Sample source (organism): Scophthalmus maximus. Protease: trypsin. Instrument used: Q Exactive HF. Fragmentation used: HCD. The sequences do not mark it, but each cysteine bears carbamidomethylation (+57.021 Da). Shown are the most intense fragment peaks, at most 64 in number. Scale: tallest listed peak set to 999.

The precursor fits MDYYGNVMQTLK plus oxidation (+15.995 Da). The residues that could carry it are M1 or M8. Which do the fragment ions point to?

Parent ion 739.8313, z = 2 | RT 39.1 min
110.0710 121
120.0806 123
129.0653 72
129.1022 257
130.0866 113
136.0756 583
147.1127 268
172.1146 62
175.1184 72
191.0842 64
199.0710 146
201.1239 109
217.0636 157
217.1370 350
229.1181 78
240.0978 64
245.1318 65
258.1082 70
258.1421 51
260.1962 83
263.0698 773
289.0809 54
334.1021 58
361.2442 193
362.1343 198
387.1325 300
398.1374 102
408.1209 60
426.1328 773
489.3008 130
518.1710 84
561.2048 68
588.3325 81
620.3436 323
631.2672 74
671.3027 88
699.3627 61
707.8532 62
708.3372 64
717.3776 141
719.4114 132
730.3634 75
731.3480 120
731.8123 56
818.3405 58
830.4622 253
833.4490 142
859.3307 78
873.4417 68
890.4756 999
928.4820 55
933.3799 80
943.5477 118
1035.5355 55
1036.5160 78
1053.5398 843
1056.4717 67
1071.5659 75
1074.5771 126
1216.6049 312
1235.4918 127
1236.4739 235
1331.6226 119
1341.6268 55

The modification lies on M1, hence M(+15.99)DYYGNVMQTLK. When tested against b3 at 426.1328, y8 at 890.4756 and y9 at 1053.5398, the placement at M1 holds and the placement at M8 does not.

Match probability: 90%
Assignments: y1-H2O at 129.1022, y1-NH3 at 130.0866, immonium Y at 136.0756, y1 at 147.1127, b2-CH4SO at 199.0710, y2 at 260.1962, b2 at 263.0698, y3 at 361.2442, b3-CH4SO at 362.1343, a3 at 398.1374, b3-H2O at 408.1209, b3 at 426.1328, y4 at 489.3008, y5 at 620.3436, y6 at 719.4114, y7 at 833.4490, b7 at 859.3307, y8-NH3 at 873.4417, y8 at 890.4756, y9-H2O at 1035.5355, y9-NH3 at 1036.5160, y9 at 1053.5398, y10 at 1216.6049, y11 at 1331.6226
Likely co-fragmented peptide: EQM(+15.99)MLLEAQLEK (2+, m/z 739.87): b2 at 258.1082, y5 at 588.3325, y6 at 717.3776, y7 at 830.4622, y8 at 943.5477